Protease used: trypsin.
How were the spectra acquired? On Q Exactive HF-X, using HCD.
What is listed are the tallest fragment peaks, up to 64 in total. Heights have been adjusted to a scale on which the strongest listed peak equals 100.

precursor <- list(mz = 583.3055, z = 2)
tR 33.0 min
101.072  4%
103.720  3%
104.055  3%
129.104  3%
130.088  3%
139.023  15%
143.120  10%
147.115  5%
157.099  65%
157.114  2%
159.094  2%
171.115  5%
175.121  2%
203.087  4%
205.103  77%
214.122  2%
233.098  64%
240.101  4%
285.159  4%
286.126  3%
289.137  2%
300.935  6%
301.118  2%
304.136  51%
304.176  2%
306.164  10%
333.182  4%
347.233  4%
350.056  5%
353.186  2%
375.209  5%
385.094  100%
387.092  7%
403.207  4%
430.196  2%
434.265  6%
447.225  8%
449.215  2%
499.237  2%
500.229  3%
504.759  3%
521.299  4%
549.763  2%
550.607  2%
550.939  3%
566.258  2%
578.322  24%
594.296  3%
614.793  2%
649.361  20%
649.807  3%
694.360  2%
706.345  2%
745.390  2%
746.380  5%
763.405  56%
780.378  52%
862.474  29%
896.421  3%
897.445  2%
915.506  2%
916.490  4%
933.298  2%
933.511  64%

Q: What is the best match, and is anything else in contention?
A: TMAVNAGSSSLK, 99%

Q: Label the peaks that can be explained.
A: imm(M) 104.06, y1-H2O 129.10, y1-NH3 130.09, internal AV-CO 143.12, y1 147.12, internal AV 171.12, internal MA 203.09, a2 205.10, internal VN 214.12, b2 233.10, internal AVN 285.16, b3-H2O 286.13, b3 304.14, y3 347.23, a4 375.21, b4 403.21, y4 434.27, b5-H2O 499.24, b5-NH3 500.23, y5 521.30, y6 578.32, y7 649.36, y8-H2O 745.39, y8-NH3 746.38, y8 763.41, y9 862.47, y10-H2O 915.51, y10-NH3 916.49, y10 933.51

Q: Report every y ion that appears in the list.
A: y1, y3, y4, y5, y6, y7, y8, y9 and y10.